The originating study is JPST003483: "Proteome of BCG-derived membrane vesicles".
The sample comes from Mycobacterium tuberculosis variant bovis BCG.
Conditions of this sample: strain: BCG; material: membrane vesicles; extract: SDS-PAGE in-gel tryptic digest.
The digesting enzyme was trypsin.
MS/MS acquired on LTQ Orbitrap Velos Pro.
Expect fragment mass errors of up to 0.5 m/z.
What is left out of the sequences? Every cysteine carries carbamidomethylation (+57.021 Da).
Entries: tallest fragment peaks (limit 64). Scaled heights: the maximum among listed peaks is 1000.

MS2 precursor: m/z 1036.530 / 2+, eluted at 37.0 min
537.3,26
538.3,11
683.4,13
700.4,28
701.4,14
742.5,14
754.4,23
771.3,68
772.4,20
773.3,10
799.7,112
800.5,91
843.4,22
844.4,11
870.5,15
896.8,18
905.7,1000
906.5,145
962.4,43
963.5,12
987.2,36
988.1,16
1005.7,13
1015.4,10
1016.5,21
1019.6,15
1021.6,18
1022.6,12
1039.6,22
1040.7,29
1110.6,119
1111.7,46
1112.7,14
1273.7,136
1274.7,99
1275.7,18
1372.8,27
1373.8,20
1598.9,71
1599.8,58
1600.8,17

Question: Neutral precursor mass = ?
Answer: 2071.045 Da, the result of (m/z minus 1.00728) times 2.

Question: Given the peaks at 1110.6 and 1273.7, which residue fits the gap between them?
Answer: Peak-to-peak difference 163.1; matches tyrosine (Y), residue mass 163.1.

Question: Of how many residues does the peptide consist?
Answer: The peptide is 18 residues long.

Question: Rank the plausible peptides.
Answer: {"VYPNPEVYAPVTGFYSLR": "99%"}

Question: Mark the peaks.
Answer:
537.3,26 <unknown>
538.3,11 <unknown>
683.4,13 <unknown>
700.4,28 <b(6)>
701.4,14 <b(6) iso1>
742.5,14 <unknown>
754.4,23 <unknown>
771.3,68 <a(7)>
772.4,20 <unknown>
773.3,10 <unknown>
799.7,112 <y(14) 2+>
800.5,91 <unknown>
843.4,22 <y(7)>
844.4,11 <y(7) iso1>
870.5,15 <unknown>
896.8,18 <unknown>
905.7,1000 <y(16) 2+>
906.5,145 <unknown>
962.4,43 <b(8)>
963.5,12 <b(8) iso1>
987.2,36 <y(17) 2+>
988.1,16 <unknown>
1005.7,13 <unknown>
1015.4,10 <unknown>
1016.5,21 <b(9)-NH3>
1019.6,15 <unknown>
1021.6,18 <unknown>
1022.6,12 <unknown>
1039.6,22 <y(9)>
1040.7,29 <unknown>
1110.6,119 <y(10)>
1111.7,46 <y(10) iso1>
1112.7,14 <unknown>
1273.7,136 <y(11)>
1274.7,99 <y(11) iso1>
1275.7,18 <unknown>
1372.8,27 <y(12)>
1373.8,20 <y(12) iso1>
1598.9,71 <y(14)>
1599.8,58 <y(14) iso1>
1600.8,17 <unknown>

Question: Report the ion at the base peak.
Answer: The signal at m/z 905.7 is annotated y(16) 2+: the last 16 residues (PNPEVYAPVTGFYSLR), charge 2+.

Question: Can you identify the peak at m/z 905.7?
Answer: The ion y(16) 2+ gives the peak at m/z 905.7; it corresponds to the last 16 residues (PNPEVYAPVTGFYSLR), charge 2+.

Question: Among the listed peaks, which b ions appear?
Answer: b6 and b8.

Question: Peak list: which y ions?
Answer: y7, y9, y10, y11, y12, y14, y16 and y17.